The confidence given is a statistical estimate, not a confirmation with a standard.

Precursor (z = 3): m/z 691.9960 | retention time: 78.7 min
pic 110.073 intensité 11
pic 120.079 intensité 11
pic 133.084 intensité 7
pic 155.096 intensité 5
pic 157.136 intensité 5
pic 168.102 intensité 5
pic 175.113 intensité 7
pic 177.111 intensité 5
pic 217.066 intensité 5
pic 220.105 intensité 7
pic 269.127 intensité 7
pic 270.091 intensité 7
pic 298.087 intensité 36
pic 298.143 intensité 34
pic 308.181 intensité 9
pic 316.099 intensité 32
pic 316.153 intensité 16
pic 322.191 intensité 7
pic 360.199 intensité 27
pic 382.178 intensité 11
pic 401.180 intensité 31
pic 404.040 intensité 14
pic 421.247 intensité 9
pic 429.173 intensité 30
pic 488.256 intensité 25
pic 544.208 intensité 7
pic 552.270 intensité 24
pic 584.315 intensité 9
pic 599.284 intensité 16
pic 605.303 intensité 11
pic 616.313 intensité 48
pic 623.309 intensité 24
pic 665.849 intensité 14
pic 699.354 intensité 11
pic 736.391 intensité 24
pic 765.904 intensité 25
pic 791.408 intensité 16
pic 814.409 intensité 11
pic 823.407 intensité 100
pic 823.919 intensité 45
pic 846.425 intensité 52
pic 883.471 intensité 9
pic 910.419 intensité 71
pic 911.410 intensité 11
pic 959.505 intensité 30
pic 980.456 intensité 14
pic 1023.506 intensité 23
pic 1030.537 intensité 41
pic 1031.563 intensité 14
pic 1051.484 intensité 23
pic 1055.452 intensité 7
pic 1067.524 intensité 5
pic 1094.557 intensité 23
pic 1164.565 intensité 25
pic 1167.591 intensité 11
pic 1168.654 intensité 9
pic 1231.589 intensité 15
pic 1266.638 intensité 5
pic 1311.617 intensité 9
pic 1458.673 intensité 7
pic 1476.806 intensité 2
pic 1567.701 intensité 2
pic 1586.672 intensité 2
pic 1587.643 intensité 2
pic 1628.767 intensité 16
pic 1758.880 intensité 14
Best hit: C[+39.9949]TAIDSIVHAIFM[+15.9949]QQGQR
How sure: likely, 70%
Neutral mass: 2072.966 Da
Matched peaks: 360.199 is y3; 488.256 is y4; 616.313 is y5; 382.178 is y6²⁺; 910.419 is y7; 1023.506 is y8; 1094.557 is y9; 1231.589 is y10; 665.849 is y11²⁺; 765.904 is y13²⁺; 823.407 is y14²⁺; 1758.880 is y15; 316.099 is b3; 429.173 is b4; 544.208 is b5; 980.456 is b9; 1051.484 is b10; 1164.565 is b11; 1311.617 is b12; 1458.673 is b13; 599.284 is y5-NH3; 699.354 is y6-CH4SO; 846.425 is y7-CH4SO; 959.505 is y8-CH4SO; 1030.537 is y9-CH4SO; 1628.767 is y14-NH3; 791.408 is y14-CH4SO²⁺; 814.409 is y14-H2O²⁺; 298.087 is b3-H2O; 217.066 is a2; 110.073 is imm(H); 120.079 is imm(F)

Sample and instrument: Embryos from imbibed half-grains were extracted in 8 M urea, digested with Lys-C and trypsin, and SDB-XC desalted. Phosphopeptides were enriched by HAMMOC titania tips and analysed by LC-MS/MS on a TripleTOF 5600. Recorded for this sample: organism: Hordeum vulgare; strain: Golden Promise; material: embryo; extract: phosphopeptide enrichment (HAMMOC, titania). Digest: trypsin. Instrument of acquisition: TripleTOF 5600.